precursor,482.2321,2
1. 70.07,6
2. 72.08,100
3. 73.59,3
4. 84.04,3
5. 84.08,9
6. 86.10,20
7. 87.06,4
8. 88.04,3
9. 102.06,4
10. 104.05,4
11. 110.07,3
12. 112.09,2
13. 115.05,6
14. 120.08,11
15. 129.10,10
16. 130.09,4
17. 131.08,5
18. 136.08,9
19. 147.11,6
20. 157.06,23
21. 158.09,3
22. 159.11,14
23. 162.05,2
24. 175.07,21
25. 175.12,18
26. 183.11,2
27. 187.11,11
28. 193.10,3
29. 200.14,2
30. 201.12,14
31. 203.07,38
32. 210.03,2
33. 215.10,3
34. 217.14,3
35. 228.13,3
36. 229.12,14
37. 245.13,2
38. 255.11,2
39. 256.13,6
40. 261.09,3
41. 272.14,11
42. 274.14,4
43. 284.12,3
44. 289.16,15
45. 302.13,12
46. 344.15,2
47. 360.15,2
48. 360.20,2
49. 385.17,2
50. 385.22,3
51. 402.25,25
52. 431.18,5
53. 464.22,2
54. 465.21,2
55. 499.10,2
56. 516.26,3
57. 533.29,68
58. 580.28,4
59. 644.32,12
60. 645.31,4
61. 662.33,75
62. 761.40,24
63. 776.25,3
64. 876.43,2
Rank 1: SDVEMINR, 99%
Elemental formula: C38H66N12O15S
Theoretical neutral mass: 962.4491 Da
Mass error: +0.5 ppm
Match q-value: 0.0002
Protein match: Ribulose-phosphate 3-epimerase (rpe, D8DZK5)
Protein positions: 19-26
Species: Segatella baroniae
Observed mass: 962.450 Da
Assigned peaks:
72.08 → immonium V
84.04 → immonium E-H2O
86.10 → immonium L/I
87.06 → immonium N
88.04 → immonium D
102.06 → immonium E
104.05 → immonium M
112.09 → immonium R-NH3
158.09 → y1-NH3
175.07 → a2
175.12 → y1
187.11 → internal DV-CO
200.14 → internal IN-CO
201.12 → internal VE-CO
203.07 → b2
215.10 → internal DV
217.14 → internal MI-CO
228.13 → internal IN
229.12 → internal VE
245.13 → internal MI
261.09 → internal EM
272.14 → y2-NH3
274.14 → a3
284.12 → b3-H2O
289.16 → y2
302.13 → b3
344.15 → internal DVE
385.22 → y3-NH3
402.25 → y3
431.18 → b4
516.26 → y4-NH3
533.29 → y4
644.32 → y5-H2O
662.33 → y5
761.40 → y6
876.43 → y7

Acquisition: Material from Segatella baroniae B14 was analysed. Sample conditions: strain: B14; material: cells; medium: M2-B. Digestion of the proteins employed trypsin. Instrument used: Q Exactive HF. Fragmentation used: HCD.